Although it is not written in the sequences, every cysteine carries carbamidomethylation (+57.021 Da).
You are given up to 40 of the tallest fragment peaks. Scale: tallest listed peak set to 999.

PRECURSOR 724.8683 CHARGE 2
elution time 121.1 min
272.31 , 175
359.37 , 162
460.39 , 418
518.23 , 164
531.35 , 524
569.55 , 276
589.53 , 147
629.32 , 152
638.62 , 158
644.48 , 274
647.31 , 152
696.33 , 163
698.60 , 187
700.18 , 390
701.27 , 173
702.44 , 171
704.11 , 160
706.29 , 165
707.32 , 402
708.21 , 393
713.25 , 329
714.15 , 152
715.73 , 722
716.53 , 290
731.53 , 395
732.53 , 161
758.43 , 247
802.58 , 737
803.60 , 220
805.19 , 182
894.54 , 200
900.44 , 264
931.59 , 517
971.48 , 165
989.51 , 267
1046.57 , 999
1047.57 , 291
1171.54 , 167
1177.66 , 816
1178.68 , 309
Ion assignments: 359.37 (y3+ +VLK) | 460.39 (y4+ +T) | 531.35 (y5+ +A) | 644.48 (y6+ +I) | 731.53 (y7+ +S) | 802.58 (y8+ +A) | 931.59 (y9+ +E) | 1046.57 (y10+ +D) | 1177.66 (y11+ +M) | 589.53 (y11++) | 272.31 (b3+ +N(deam)GV) | 518.23 (b5+ +MD) | 647.31 (b6+ +E) | 989.51 (b10+) | 629.32 (b6-H2O+) | 900.44 (b9-H2O+) | 971.48 (b10-H2O+) | 1171.54 (b12-H2O+) | 715.73 (prec-H2O++) | 732.53 (y7+ isotope) | 803.60 (y8+ isotope) | 1047.57 (y10+ isotope) | 1178.68 (y11+ isotope)
Ranking:
1) N(deam)GVMDEASIATVLK [near certain, 98%]
Modifications: deamidation on N1 | Elemental formula: C61H105N15O23S | Share of listed intensity explained: 67% | Backbone bonds with an ion: 9 of 13 | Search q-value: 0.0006 | Order not fixed by the main ion series: N1-V3, V12-K14

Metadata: In terms of species, the sample is from Magallana gigas. Conditions of this sample: material: gill mitochondria; extract: phosphoprotein-enriched mitochondrial proteins. The proteins underwent trypsin digestion. These are CID spectra. Low-resolution MS/MS; allow 0.5 m/z on fragment masses.